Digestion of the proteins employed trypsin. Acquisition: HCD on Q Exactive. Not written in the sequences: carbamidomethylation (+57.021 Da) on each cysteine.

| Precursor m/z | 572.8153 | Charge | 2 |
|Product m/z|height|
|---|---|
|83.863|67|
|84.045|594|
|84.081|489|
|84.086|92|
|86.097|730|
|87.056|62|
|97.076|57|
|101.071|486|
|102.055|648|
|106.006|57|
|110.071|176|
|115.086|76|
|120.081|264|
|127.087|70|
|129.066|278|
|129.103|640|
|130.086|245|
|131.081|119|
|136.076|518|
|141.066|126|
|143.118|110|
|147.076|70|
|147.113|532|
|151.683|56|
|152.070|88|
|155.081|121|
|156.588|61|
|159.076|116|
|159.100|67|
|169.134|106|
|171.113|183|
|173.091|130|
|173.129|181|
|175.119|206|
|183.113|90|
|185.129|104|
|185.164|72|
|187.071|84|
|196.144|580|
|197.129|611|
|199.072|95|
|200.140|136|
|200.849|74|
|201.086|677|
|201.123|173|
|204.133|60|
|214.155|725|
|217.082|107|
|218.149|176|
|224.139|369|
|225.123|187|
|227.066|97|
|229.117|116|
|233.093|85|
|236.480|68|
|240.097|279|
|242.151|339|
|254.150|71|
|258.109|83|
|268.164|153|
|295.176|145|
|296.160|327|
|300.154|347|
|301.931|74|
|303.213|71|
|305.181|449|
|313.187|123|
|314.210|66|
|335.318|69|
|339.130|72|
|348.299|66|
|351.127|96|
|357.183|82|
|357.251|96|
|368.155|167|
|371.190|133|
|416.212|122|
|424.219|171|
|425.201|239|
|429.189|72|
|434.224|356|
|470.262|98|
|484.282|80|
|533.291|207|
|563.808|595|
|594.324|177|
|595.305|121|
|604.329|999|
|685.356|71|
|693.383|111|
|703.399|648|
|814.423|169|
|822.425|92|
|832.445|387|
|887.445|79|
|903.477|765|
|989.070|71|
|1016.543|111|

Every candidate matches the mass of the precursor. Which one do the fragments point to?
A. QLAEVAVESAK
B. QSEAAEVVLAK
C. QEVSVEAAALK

A
Tally of matched b and y ions: 11 for A, 3 for B and 4 for C.

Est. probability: 0.99
Annotation: 84.045 -> Imm-E-H2O, 84.081 -> Imm-K-NH3, 86.097 -> Imm-L/I, 101.071 -> a1+, 102.055 -> Imm-E, 129.103 -> y1-H2O+, 130.086 -> y1-NH3+, 131.081 -> int. SA-CO, 141.066 -> int. SA-H2O, 143.118 -> int. VA-CO, 147.113 -> y1+, 159.076 -> int. SA, 171.113 -> int. VA, 173.091 -> int. AE-CO, 185.129 -> int. LA, 199.072 -> int. ES-H2O, 200.140 -> y2-H2O+, 201.086 -> int. AE, 201.123 -> y2-NH3+, 214.155 -> a2+, 217.082 -> int. ES, 218.149 -> y2+, 224.139 -> b2-H2O+, 225.123 -> b2-NH3+, 229.117 -> int. EV, 242.151 -> b2+, 295.176 -> b3-H2O+, 296.160 -> b3-NH3+, 300.154 -> int. AEV, 305.181 -> y3+, 313.187 -> b3+, 371.190 -> int. AEVA, 416.212 -> y4-H2O+, 424.219 -> b4-H2O+, 425.201 -> b4-NH3+, 434.224 -> y4+, 533.291 -> y5+, 563.808 -> prec-H2O++, 594.324 -> b6-H2O+, 595.305 -> b6-NH3+, 604.329 -> y6+, 703.399 -> y7+, 814.423 -> y8-H2O+, 832.445 -> y8+, 903.477 -> y9+